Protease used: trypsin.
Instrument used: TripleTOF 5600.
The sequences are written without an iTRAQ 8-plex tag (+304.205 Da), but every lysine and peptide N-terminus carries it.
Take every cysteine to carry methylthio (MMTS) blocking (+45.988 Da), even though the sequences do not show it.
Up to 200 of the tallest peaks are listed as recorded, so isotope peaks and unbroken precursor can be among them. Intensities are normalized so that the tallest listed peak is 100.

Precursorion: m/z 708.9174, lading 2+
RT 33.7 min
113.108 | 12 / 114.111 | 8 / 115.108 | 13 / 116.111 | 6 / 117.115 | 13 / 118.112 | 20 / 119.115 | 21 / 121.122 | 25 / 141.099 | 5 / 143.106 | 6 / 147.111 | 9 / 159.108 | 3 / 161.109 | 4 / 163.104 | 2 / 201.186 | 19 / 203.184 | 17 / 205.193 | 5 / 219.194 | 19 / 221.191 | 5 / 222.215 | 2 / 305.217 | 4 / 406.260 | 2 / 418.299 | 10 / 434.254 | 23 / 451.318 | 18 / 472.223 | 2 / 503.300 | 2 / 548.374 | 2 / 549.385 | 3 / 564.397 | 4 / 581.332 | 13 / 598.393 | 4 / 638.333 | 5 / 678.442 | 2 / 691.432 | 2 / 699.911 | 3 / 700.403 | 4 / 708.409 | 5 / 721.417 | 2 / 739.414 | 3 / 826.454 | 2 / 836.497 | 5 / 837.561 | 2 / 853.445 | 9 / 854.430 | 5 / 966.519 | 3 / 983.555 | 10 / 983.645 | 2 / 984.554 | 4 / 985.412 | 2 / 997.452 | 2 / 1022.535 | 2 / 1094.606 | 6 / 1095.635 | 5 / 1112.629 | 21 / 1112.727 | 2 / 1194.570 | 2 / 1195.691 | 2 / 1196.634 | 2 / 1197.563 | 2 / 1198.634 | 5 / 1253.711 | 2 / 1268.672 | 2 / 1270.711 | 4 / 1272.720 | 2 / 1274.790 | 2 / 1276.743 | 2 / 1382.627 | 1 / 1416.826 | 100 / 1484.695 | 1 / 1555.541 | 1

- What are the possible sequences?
  EFGTNIK
Estimated probability: 99%
Not ruled out: none found

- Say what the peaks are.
  reporter (113.108) | reporter (114.111) | reporter (115.108) | reporter (116.111) | reporter (117.115) | reporter (118.112) | reporter (119.115) | reporter (121.122) | a1 (406.260) | b1 (434.254) | y1 (451.318) | y2 (564.397) | b2 (581.332) | b3 (638.333) | y3 (678.442) | precursor-H2O^2+ (699.911) | precursor-NH3^2+ (700.403) | y5 (836.497) | b5 (853.445) | b6 (966.519) | precursor (1416.826)

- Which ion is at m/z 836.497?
  You are looking at y5 at m/z 836.497, which corresponds to the last 5 residues (GTNIK), charge 1+.

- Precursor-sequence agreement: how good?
  Error -2.2 ppm vs. calculated m/z 708.9190.

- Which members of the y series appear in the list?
  y1, y2, y3 and y5.

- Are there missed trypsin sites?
  None were missed.